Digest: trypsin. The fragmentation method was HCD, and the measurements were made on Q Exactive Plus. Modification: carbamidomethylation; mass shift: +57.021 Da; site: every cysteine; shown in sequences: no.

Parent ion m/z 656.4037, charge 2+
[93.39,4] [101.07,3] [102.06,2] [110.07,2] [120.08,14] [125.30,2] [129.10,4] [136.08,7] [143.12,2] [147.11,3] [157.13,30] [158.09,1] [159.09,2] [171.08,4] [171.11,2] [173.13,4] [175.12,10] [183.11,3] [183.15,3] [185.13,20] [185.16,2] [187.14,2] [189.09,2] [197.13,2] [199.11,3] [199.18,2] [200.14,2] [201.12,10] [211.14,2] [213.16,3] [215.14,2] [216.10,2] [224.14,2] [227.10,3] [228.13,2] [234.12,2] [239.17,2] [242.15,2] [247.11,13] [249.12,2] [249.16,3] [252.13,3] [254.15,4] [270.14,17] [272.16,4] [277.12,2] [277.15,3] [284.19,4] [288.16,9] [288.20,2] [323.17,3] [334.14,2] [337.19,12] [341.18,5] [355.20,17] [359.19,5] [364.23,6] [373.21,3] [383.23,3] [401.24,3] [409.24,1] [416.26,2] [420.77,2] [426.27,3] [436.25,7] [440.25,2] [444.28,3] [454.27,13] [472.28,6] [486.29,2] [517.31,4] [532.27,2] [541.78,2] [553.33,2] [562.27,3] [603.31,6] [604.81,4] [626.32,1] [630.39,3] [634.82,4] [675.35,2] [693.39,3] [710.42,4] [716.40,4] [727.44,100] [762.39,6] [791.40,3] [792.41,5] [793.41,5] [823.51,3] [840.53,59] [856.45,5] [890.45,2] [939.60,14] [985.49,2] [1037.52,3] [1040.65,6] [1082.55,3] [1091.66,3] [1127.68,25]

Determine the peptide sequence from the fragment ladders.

Precursor (2+) at m/z 656.4037: neutral mass 1310.793 Da.

y series, read from the C-terminus, starting from water plus a proton (19.018):
y1 175.12: +156.10 = R
y2 288.20: +113.08 = L/I
y3 416.26: +128.06 = Q
y4 517.31: +101.05 = T
y5 630.39: +113.08 = L/I
y6 727.44: +97.05 = P
y7 840.53: +113.09 = L/I
y8 939.60: +99.07 = V
y9 1040.65: +101.05 = T
y10 1127.68: +87.03 = S
From: last y ion; to: whole peptide (MH+); difference: 184.12 = a gap that may be A + L/I (this step gives no order)

b ladder, starting at 1.007 for a proton, read from the N-terminus:
b2 185.13: +184.12 = a gap that may be A + L/I (this step gives no order)
b3 272.16: +87.03 = S
b4 373.21: +101.05 = T
b5 472.28: +99.07 = V

Reading, N- to C-terminus: [184.12 Da]STVLPLTQLR (unresolved stretches are given as masses). Leu and Ile weigh the same, so both are written L.

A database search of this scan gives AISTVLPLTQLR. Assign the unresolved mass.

The gap of 184.12 is AI, calculated 184.121.
Its calculated mass is 1310.792 Da, and the precursor gives 1310.793.

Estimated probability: 99%
Explained peaks: 101.07 (imm(Q)); 157.13 (a2); 158.09 (y1-NH3); 171.08 (internal ST-H2O); 173.13 (internal IS-CO); 175.12 (y1); 183.11 (internal IS-H2O); 183.15 (internal LP-CO); 185.13 (b2); 185.16 (internal VL-CO); 187.14 (internal LT-CO); 189.09 (internal ST); 197.13 (internal LT-H2O); 201.12 (internal IS); 211.14 (internal LP); 213.16 (internal VL); 215.14 (internal LT); 242.15 (internal QL); 254.15 (b3-H2O); 270.14 (internal STV-H2O); 272.16 (b3); 288.16 (internal STV); 288.20 (y2); 355.20 (b4-H2O); 364.23 (y6++); 373.21 (b4); 401.24 (internal ISTV); 416.26 (y3); 420.77 (y7++); 440.25 (internal PLTQ); 444.28 (a5); 454.27 (b5-H2O); 472.28 (b5); 517.31 (y4); 553.33 (internal PLTQL); 630.39 (y5); 710.42 (y6-NH3); 727.44 (y6); 840.53 (y7); 939.60 (y8); 1040.65 (y9); 1127.68 (y10)